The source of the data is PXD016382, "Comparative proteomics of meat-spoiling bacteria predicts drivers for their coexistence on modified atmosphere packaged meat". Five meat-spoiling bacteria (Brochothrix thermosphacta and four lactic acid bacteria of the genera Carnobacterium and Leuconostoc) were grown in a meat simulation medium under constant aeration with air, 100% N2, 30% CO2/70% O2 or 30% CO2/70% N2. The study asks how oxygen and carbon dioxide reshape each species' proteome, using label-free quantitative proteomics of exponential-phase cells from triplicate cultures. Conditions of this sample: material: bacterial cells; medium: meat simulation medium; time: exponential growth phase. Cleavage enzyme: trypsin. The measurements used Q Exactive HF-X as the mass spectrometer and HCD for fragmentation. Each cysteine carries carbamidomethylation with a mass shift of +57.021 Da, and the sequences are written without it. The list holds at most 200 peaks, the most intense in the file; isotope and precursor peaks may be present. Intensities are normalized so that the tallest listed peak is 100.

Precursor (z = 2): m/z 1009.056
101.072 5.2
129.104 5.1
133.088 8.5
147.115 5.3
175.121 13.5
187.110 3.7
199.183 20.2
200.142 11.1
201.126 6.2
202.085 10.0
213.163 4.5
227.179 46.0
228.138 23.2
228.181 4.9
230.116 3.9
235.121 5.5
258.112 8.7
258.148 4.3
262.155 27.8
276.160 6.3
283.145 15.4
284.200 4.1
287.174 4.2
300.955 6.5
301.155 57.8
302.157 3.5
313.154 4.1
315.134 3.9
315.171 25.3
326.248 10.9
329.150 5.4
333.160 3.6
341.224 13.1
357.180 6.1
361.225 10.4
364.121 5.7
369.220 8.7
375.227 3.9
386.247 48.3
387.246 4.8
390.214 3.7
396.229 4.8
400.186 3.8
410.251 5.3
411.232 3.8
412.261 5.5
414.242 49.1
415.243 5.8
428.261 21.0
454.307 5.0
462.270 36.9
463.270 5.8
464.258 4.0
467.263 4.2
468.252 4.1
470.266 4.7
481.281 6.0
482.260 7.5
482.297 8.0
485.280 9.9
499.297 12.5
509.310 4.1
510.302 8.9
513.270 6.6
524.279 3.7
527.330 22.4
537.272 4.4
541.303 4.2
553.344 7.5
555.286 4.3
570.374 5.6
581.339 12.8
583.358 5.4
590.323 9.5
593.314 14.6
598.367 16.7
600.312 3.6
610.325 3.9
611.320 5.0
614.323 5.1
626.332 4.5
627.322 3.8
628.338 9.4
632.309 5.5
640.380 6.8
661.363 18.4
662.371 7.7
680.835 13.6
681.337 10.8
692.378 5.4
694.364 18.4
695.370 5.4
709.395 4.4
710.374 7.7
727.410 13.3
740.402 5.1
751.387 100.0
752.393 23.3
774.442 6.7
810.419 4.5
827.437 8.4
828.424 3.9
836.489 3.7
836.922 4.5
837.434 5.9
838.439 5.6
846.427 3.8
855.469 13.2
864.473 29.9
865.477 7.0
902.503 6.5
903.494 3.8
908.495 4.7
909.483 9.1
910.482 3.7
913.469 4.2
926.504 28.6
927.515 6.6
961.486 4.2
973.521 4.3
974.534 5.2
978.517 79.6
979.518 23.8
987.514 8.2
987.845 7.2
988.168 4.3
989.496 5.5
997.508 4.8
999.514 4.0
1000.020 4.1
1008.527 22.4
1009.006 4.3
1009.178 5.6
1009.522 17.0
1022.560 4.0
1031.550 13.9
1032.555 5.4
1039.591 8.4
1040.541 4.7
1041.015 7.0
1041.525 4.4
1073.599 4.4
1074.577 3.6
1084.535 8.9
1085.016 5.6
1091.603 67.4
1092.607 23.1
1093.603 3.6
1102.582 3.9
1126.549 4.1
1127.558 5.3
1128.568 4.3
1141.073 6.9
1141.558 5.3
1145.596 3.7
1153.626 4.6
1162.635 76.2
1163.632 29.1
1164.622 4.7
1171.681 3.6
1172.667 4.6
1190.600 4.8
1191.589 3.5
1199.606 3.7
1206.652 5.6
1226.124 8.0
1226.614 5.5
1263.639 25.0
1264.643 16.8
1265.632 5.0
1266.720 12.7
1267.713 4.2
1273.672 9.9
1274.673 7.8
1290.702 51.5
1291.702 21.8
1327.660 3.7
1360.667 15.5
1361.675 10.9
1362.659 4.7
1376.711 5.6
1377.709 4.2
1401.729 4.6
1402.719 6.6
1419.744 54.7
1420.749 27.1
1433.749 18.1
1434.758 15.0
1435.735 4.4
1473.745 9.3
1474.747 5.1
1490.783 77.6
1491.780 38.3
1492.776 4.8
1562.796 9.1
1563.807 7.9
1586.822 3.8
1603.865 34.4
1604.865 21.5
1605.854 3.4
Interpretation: VSNILAEQAINIGTMTVSR
Certainty: 0.99
Modifications: none
Theoretical neutral mass: 2016.0674 Da
Observed mass: 2016.097 Da
Fragment assignments: {"175.121": "y1 +R", "262.155": "y2 +S", "361.225": "y3 +V", "462.270": "y4 +T", "593.314": "y5 +M", "694.364": "y6 +T", "751.387": "y7 +G", "864.473": "y8 +I", "978.517": "y9 +N", "1091.603": "y10 +I", "1162.635": "y11 +A", "1290.702": "y12 +Q", "1419.744": "y13 +E", "710.374": "y13++", "1490.783": "y14 +A", "1603.865": "y15 +L", "187.110": "b2 +VS", "301.155": "b3 +N", "414.242": "b4 +I", "527.330": "b5 +L", "598.367": "b6 +A", "727.410": "b7 +E", "855.469": "b8 +Q", "926.504": "b9 +A", "1039.591": "b10 +I", "1266.720": "b12 +NI", "961.486": "y9-NH3", "1073.599": "y10-H2O", "1074.577": "y10-NH3", "1273.672": "y12-NH3", "1401.729": "y13-H2O", "1402.719": "y13-NH3", "1473.745": "y14-NH3", "283.145": "b3-H2O", "396.229": "b4-H2O", "509.310": "b5-H2O", "510.302": "b5-NH3", "581.339": "b6-NH3", "709.395": "b7-H2O", "908.495": "b9-H2O", "909.483": "b9-NH3", "1022.560": "b10-NH3", "386.247": "a4", "200.142": "NI-CO internal", "201.126": "TV internal", "202.085": "SN internal", "228.138": "NI internal", "230.116": "EQ-CO internal", "258.112": "EQ internal", "315.171": "SNI internal", "329.150": "AEQ internal", "341.224": "NIL internal", "400.186": "AEQA internal", "412.261": "NILA internal", "101.072": "imm Q", "302.157": "b3 13C", "387.246": "a4 13C", "415.243": "b4 13C", "463.270": "y4 13C", "695.370": "y6 13C", "752.393": "y7 13C", "865.477": "y8 13C", "910.482": "b9-NH3 13C", "927.515": "b9 13C", "979.518": "y9 13C", "1092.607": "y10 13C", "1093.603": "y10 13C2", "1163.632": "y11 13C", "1267.713": "b12 13C", "1274.673": "y12-NH3 13C", "1291.702": "y12 13C", "1420.749": "y13 13C", "1474.747": "y14-NH3 13C", "1491.780": "y14 13C", "1492.776": "y14 13C2", "1604.865": "y15 13C"}
Likely also present: ILVQEGLTMEQIAQSVEK, 2+, precursor 1008.55. Ions: y1 147.115, b2 227.179, y2 276.160, b3 326.248, y3 375.227, b4 454.307, y5 590.323, b6 640.380, y6 661.363, y7 774.442, y8 902.503, y9 1031.550, y11 1263.639, y13 1433.749, y14 1562.796